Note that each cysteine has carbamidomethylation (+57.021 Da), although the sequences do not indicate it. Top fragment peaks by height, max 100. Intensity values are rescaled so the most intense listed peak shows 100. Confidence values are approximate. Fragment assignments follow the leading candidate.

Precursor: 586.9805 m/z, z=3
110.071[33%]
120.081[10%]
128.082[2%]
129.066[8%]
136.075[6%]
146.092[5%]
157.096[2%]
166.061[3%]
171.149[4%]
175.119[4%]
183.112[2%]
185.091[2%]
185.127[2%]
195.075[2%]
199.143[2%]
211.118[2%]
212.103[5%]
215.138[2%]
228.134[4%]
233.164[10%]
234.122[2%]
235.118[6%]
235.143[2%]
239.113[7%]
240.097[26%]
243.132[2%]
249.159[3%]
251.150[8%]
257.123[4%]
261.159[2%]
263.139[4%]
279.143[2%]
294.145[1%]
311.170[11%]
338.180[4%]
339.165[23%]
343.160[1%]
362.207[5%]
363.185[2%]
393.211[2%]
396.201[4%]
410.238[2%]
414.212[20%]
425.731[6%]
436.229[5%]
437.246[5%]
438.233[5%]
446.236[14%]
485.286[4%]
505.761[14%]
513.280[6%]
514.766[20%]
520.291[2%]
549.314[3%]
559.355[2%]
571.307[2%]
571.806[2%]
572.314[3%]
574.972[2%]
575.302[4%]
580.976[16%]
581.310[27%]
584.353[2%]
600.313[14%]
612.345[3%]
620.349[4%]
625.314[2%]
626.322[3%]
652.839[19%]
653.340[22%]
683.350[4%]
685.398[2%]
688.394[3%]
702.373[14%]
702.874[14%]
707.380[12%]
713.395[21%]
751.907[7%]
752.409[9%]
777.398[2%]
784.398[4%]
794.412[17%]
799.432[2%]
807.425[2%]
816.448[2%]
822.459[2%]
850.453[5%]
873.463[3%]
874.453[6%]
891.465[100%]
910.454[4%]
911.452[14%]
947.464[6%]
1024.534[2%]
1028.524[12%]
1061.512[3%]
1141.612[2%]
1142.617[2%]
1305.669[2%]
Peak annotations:
y(8): 891.465
imm(H): 110.071
prec-NH3+++: 581.310
b(2)-NH3: 240.097
b(3)-NH3: 339.165
y(11)++ 13C: 653.340
b(6)-H2O: 713.395
YIH internal: 414.212
y(9)++: 514.766
y(11)++: 652.839
y(7): 794.412
prec-H2O+++: 580.976
y(8)++: 446.236
y(12)++ 13C: 702.874
b(5)-H2O: 600.313
y(12)++: 702.373
y(9)-H2O++: 505.761
y(9): 1028.524
y(6): 707.380
imm(F): 120.081
LF-CO internal: 233.164
y(13)++ 13C: 752.409
IH internal: 251.150
b(2)-H2O: 239.113
y(13)++: 751.907
imm(Y): 136.075
VYIH internal: 513.280
b(7)-H2O++: 425.731
HP internal: 235.118
b(4)-NH3: 438.233
b(4)-H2O: 437.246
y(3): 436.229
VVY internal: 362.207
b(7)-H2O: 850.453
b(2): 257.123
VY internal: 263.139
b(14)-NH3++: 784.398
y(1): 175.119
y(5): 620.349
VV-CO internal: 171.149
b(3)-H2O: 338.180
QV internal: 228.134
y(8)-H2O: 873.463
y(4): 549.314
VV internal: 199.143
y(10)++ 13C: 571.806
PS internal: 185.091
y(10)++: 571.307
PS-CO internal: 157.096
y(10) 13C: 1142.617
y(10): 1141.612
VY-CO internal: 235.143
y(14)-NH3++: 807.425
LF internal: 261.159
AL internal: 185.127
PSSA internal: 343.160
Likeliest peptide: QQVVYIHPSSALFNR
Confidence: 99%
PTMs: none; Chemical formula: C80H123N23O22; Bonds covered: 12 of 14; Source protein: ATP-dependent RNA helicase DHX8 (DHX8, Q14562); Protein positions: 1130-1144; Taxon: Homo sapiens; Residues the ladder does not order: F13-N14

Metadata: The material is from Homo sapiens. Peptides were fragmented with HCD.